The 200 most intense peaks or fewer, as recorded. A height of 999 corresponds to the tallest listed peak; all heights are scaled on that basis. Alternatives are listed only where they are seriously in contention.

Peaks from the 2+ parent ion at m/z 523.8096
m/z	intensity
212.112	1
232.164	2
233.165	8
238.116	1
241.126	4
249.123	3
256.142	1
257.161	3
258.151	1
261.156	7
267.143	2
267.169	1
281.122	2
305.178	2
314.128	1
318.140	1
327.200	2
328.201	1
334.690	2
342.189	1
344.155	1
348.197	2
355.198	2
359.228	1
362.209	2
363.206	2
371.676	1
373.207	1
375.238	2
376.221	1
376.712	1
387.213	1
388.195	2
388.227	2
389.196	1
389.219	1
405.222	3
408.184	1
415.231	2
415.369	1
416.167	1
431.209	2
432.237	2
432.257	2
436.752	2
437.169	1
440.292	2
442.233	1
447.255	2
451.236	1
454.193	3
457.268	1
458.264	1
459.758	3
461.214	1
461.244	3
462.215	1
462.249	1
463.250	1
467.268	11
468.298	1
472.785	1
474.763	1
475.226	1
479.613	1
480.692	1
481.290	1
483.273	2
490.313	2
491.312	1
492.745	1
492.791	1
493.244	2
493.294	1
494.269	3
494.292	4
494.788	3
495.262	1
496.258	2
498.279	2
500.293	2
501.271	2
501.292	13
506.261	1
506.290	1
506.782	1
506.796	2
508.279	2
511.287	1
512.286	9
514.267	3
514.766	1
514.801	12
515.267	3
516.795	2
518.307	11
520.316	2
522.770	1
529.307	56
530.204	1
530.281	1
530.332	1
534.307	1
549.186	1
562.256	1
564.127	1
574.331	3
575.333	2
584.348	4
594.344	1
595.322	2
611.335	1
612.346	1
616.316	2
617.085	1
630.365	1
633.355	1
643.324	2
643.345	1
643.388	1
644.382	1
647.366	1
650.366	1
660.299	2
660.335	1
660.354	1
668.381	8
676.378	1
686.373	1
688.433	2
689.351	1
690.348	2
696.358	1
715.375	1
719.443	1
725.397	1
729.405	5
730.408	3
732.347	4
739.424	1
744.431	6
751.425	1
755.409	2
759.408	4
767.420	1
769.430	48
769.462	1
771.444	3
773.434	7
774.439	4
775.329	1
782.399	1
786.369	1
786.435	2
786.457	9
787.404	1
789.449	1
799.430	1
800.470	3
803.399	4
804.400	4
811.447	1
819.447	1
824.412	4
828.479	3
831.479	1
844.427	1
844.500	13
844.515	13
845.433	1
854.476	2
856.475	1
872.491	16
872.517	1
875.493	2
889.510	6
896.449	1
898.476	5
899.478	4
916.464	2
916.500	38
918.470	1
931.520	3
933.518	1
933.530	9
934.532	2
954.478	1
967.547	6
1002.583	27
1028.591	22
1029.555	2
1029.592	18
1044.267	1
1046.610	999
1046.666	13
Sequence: IFTRPGTVR
Confidence: good
Mods: none; Calculated monoisotopic mass: 1045.6033 Da; Mass error: +1.3 ppm; Bonds covered: 8 of 8; Termini: one end was not made by the enzyme; Order not fixed by the main ion series: none
Fragment ions: 233.165 (a2); 257.161 (y2-NH3); 261.156 (b2); 334.690 (y6-NH3++); 362.209 (b3); 375.238 (y3); 387.213 (b7++); 415.231 (y4-NH3); 432.257 (y4); 436.752 (b8++); 458.264 (y8-H2O++); 467.268 (y8++); 490.313 (a4); 491.312 (a4 isotope); 500.293 (b4-H2O); 512.286 (y5-NH3); 514.801 (parent-H2O++); 518.307 (b4); 529.307 (y5); 668.381 (y6-NH3); 755.409 (b7-H2O); 769.430 (y7-NH3); 773.434 (b7); 774.439 (b7 isotope); 786.457 (y7); 844.500 (a8); 854.476 (b8-H2O); 872.491 (b8); 916.500 (y8-NH3); 933.530 (y8); 934.532 (y8 isotope); 1046.610 (parent)

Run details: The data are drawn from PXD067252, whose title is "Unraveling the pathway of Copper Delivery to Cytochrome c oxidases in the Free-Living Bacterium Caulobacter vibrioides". The sample was taken from Caulobacter vibrioides NA1000. Experimental condition: strain: NA1000; material: whole cells. The proteins were cleaved with trypsin. Instrument used: timsTOF Pro.